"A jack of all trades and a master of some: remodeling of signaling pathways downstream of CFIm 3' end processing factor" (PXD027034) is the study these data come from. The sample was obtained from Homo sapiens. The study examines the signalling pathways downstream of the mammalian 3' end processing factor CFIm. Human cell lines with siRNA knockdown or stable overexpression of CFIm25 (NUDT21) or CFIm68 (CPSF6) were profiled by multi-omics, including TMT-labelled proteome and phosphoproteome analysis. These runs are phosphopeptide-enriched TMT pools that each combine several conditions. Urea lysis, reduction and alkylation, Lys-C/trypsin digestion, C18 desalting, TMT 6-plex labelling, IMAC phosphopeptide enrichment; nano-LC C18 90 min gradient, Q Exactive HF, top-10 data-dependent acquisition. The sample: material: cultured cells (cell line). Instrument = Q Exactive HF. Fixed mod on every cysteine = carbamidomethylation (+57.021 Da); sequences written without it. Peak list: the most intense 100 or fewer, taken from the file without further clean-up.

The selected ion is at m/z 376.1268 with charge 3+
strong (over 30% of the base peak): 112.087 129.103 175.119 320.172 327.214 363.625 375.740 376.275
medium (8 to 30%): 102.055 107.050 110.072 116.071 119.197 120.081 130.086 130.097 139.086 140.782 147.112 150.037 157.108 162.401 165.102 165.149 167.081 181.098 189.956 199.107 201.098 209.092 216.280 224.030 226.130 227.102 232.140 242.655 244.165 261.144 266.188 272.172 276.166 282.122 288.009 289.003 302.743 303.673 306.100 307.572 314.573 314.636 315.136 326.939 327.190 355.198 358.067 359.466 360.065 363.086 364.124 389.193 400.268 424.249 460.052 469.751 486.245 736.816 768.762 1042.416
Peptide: unassigned
Observed mass: 1125.359 Da